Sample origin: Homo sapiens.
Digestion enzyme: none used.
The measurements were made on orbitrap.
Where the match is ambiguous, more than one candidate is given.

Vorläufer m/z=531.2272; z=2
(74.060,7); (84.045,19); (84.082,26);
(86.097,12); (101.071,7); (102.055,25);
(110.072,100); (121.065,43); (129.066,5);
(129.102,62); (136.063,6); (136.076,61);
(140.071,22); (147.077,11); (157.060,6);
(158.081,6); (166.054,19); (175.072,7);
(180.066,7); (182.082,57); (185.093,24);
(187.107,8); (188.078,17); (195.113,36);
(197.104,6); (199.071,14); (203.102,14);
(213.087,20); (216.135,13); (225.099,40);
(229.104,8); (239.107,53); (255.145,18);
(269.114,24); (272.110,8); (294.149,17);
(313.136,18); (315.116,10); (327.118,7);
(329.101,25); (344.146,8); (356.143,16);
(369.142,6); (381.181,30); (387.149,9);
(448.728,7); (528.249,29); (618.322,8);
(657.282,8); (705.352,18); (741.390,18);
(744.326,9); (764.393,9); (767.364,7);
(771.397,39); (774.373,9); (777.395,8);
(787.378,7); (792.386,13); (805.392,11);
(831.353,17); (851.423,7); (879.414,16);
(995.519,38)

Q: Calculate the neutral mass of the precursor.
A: Mass (neutral) 1060.440 Da, computed as (m/z − 1.00728) × 2.

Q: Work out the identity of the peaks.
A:
166.054  y1 +M[+15.9949]
294.149  y2 +K
381.181  y3 +S
528.249  y4 +F
657.282  y5 +E
744.326  y6 +S
831.353  y7 +S
213.087  b2-H2O
387.149  b4-H2O
102.055  a1
203.102  a2
74.060  immonium T
84.045  immonium E-H2O
84.082  immonium K-NH3

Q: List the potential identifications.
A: ETSSEFSKM[+15.9949]
P(correct): 99%
Other contenders: none

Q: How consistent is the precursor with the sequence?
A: Calculated m/z: 531.2264; error: +1.5 ppm.

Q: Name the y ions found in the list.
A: y1, y2, y3, y4, y5, y6 and y7.

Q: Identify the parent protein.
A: Oxysterol-binding protein-related protein 3 (OSBPL3, Q9H4L5), residues 324 to 332.